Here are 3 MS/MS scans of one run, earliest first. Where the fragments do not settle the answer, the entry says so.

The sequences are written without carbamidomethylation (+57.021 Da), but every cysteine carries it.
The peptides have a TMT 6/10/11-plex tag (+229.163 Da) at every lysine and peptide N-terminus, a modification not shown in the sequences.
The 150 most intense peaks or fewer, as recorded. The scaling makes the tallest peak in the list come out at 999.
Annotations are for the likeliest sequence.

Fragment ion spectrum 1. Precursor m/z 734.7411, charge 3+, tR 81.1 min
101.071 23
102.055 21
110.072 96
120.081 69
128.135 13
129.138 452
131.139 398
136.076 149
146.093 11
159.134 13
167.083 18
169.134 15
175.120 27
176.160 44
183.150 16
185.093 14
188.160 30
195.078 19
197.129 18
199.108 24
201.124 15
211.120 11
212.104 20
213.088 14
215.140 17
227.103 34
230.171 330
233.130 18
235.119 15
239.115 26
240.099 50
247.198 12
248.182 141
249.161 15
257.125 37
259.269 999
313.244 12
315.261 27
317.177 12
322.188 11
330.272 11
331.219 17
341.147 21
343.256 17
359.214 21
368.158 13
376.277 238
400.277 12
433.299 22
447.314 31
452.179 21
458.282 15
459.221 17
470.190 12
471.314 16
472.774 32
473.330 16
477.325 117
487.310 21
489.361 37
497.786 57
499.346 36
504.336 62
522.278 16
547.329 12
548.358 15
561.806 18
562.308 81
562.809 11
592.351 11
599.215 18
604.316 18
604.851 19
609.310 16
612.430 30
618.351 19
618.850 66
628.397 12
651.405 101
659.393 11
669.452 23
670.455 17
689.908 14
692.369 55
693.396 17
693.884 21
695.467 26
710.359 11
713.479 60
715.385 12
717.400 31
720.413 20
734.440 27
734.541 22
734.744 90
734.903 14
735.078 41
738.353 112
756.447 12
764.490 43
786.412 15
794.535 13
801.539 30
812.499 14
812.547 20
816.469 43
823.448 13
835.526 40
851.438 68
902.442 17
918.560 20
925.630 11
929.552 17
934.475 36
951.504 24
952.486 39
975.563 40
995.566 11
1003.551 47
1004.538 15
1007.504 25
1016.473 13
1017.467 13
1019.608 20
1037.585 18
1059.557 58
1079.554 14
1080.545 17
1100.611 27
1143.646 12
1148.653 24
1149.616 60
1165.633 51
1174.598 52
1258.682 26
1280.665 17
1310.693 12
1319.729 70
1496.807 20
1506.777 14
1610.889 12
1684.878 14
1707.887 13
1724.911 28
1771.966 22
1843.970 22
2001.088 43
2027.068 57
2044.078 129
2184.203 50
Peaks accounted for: 129.138 (tag reporter); 131.139 (tag reporter); 230.171 (cleaved tag); 376.277 (y1); 734.744 (precursor^3); 120.081 (imm F); 1174.598 (y8); 1165.633 (b9); 816.469 (b6); 735.078 (precursor^3 M+1); 489.361 (y2); 717.400 (b5); 102.055 (imm E); 693.884 (y10^2); 359.214 (b1); 604.316 (b4); 1037.585 (y7); 1280.665 (b10); 331.219 (a1); 929.552 (b7); 128.135 (tag reporter)
Candidate: EASSLVLVDDNFATIK with a sodium ion in place of a proton (+21.982 Da); the site is not settled
Chance of being right: 40%
Next best: none close

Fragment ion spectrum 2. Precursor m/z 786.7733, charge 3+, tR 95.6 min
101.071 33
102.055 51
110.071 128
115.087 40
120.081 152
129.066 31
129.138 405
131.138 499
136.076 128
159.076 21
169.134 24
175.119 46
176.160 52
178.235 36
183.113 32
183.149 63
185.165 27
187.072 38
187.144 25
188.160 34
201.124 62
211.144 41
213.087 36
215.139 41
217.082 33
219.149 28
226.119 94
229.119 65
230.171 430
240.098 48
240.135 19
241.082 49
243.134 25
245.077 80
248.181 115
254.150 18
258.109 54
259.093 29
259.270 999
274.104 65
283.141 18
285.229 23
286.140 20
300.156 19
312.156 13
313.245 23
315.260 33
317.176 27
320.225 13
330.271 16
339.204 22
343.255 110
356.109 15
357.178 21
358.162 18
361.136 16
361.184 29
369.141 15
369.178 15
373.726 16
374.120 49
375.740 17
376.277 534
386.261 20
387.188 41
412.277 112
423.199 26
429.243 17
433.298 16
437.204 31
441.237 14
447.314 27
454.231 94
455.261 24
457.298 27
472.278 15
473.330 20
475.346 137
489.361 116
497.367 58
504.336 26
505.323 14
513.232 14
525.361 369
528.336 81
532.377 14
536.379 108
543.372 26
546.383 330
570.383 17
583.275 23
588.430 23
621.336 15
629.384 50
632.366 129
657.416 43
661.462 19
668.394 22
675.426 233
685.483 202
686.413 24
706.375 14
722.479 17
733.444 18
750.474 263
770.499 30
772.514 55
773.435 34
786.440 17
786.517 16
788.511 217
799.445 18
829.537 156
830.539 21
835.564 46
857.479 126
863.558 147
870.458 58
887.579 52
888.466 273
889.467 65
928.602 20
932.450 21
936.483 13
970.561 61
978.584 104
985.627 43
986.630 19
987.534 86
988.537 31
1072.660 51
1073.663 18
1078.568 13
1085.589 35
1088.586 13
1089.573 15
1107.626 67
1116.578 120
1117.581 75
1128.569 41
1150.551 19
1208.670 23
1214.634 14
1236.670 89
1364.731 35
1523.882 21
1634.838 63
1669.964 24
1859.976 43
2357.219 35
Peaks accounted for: no assignments
Candidate: no reliable match

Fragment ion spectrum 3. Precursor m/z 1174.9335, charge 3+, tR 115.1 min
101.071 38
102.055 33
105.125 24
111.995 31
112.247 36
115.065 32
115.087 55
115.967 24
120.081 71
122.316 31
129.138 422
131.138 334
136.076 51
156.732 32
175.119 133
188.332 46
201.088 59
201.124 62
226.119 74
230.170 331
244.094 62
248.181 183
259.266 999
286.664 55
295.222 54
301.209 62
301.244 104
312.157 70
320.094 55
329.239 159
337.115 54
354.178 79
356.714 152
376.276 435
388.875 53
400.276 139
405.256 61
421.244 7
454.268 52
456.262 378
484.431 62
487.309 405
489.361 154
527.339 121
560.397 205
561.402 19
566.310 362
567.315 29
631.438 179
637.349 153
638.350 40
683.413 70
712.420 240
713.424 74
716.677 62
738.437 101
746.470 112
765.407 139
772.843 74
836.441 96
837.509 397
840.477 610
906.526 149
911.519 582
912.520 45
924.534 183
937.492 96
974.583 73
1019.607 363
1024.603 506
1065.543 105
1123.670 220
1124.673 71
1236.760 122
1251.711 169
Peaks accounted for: 840.477 (b6); 911.519 (b7); 1024.603 (b8); 129.138 (tag reporter); 487.309 (b3); 566.310 (y4); 131.138 (tag reporter); 230.170 (cleaved tag); 712.420 (b5); 1123.670 (b9); 637.349 (y5); 765.407 (y6); 400.276 (b2); 175.119 (y1); 1236.760 (b10); 1065.543 (y9); 836.441 (y7); 937.492 (y8); 354.178 (int(PQQ)); 713.424 (b5 M+1); 120.081 (imm F); 1124.673 (b9 M+1); 301.209 (b1); 136.076 (imm Y); 912.520 (b7 M+1); 638.350 (y5 M+1); 101.071 (imm Q); 567.315 (y4 M+1)
Candidate: AVSPQQAIVIADQN[Deamidated]NASIQYDQTAQAPFFR at M+1
Chance of being right: 60%
Next best: AVSPQQAIVIADQ[Deamidated]NNASIQYDQTAQAPFFR at M+1 (15%); AVSPQQAIVIADQN[Deamidated]N[Deamidated]ASIQYDQTAQAPFFR (5%)

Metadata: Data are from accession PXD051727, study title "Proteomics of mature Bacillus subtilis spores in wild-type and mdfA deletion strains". Origin (species): Bacillus subtilis PY79. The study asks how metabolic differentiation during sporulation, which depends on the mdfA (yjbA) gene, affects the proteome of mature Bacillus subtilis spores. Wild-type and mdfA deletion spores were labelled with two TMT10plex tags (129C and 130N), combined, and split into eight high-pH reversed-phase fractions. Sample details: strain: PY79; material: mature spores; extract: high pH reversed-phase peptide fraction; fraction: 4. Peptides were produced with trypsin as the protease. Mass spectrometer used: Orbitrap Fusion.